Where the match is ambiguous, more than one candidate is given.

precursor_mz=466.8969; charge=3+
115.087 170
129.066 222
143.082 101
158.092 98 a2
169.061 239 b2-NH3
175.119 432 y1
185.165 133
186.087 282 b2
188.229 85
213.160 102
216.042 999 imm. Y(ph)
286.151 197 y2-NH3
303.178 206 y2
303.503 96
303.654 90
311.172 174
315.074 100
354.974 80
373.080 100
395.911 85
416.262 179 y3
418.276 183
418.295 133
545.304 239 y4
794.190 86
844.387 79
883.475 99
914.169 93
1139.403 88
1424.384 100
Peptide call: GQVLAAAY(+79.97)ELQR [probable, 90%]
Modifications: phosphorylation on Y8; Formula: C58H96N17O21P; Calculated monoisotopic mass: 1397.6704 Da; Mass error: -1.1 ppm; Explained intensity: 54%; Bonds covered: 5 of 11; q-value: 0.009; Organism: Mus musculus; Precursor neutral mass: 1397.669 Da; Stretches of unproven order: G1-Q2, V3-Y8

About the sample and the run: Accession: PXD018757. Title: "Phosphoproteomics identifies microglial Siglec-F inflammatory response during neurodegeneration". Organism(s): Mus musculus. The sample: method: TMT labelled, phosphopeptide enrichment, LC-MS/MS; extract: phosphotyrosine enrichment. Protease used: trypsin. Which fragmentation method? HCD.